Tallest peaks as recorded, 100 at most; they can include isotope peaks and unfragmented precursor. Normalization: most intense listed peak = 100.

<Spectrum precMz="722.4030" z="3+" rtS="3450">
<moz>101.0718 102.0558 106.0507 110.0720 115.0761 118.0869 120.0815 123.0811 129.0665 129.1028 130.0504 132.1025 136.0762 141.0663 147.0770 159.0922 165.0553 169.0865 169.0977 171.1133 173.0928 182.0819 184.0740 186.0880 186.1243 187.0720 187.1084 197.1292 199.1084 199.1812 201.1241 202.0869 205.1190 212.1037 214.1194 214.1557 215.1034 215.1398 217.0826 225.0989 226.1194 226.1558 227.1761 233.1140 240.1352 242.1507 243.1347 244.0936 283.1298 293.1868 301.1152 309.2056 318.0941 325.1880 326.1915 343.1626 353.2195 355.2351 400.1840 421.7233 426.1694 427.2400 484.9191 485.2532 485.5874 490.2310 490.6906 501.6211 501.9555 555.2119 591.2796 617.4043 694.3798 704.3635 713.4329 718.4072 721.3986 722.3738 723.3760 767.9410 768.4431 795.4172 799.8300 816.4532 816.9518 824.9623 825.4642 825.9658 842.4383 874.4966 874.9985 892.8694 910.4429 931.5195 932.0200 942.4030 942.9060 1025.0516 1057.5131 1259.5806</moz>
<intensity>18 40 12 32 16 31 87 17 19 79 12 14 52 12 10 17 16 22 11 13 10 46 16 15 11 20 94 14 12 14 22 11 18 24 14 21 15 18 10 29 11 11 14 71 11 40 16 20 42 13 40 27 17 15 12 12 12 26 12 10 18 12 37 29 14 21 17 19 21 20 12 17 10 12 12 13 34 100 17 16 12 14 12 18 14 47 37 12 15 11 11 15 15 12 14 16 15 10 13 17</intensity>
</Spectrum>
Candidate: QLLPKGTGRNLEGAVNVGGADV
Confidence: 0.90
Runners-up: none in contention
PTMs: none
Calculated mass: 2164.1600 Da
Precursor error: +12.5 ppm
Share of listed intensity explained: 23%
Bonds covered: 9 of 21
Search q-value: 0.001
Protein's organism: Mus musculus
Neutral mass: 2164.187 Da
Peaks accounted for: y1 118.0869, y2 233.1140, b2 242.1507, b3 355.2351, b14++ 718.4072, b15++ 767.9410, b16++ 824.9623, b17++ 874.4966, b19++ 931.5195, y2-H2O 215.1034, y4-H2O 343.1626, y5-H2O 400.1840, b16-NH3++ 816.4532, a1 101.0718, a2 214.1557, imm(E) 102.0558, b15++ M+1 768.4431, b16-NH3++ M+1 816.9518, b16++ M+1 825.4642, b16++ M+2 825.9658, b17++ M+1 874.9985, b19++ M+1 932.0200

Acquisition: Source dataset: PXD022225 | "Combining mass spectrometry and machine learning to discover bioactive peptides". Origin (species): Mus musculus. Recorded for this sample: material: brain; strain: C57BL/KS; genotype: Lepr db/+; health: lean control; time: age 15 weeks. No digest: the peptides were measured without adding a protease. MS2 fragmentation method: HCD.